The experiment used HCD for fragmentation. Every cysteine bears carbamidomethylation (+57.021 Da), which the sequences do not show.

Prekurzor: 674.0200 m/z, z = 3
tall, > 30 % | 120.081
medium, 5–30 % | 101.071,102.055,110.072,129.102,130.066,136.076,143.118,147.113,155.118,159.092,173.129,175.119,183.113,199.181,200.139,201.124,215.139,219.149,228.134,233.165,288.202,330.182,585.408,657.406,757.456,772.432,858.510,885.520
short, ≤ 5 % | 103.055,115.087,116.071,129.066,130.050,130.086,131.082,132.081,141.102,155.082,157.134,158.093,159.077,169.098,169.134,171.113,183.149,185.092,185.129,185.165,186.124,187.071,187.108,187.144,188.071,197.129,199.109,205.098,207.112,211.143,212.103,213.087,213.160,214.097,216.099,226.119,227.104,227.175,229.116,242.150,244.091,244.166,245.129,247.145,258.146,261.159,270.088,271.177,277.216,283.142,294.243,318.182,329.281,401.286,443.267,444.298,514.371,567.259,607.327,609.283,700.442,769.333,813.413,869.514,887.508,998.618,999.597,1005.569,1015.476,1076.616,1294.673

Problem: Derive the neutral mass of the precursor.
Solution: It comes to 2019.038 Da, via (m/z − 1.00728) × 3.

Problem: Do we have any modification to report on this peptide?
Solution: No, nothing to report.

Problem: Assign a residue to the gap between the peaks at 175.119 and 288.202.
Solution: The observed gap, 113.083, agrees with the residue mass of leucine or isoleucine (L/I), 113.084.

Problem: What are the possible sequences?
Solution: FVLNDHSMAFTGDALLIR
Conf.: 90%

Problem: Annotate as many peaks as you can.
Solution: 120.081 F immonium; 110.072 H immonium; 175.119 y1; 219.149 a2; 757.456 y7; 585.408 y5; 858.510 y8; 288.202 y2; 247.145 b2; 1076.616 y10; 244.091 int. GDA; 700.442 y6; 401.286 y3; 158.093 y1-NH3; 1294.673 y12; 514.371 y4; 1005.569 y9; 271.177 y2-NH3; 1015.476 b9

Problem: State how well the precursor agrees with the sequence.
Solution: theoretical_mz=674.0155; error=+6.6 ppm.

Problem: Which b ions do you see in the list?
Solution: b2 and b9.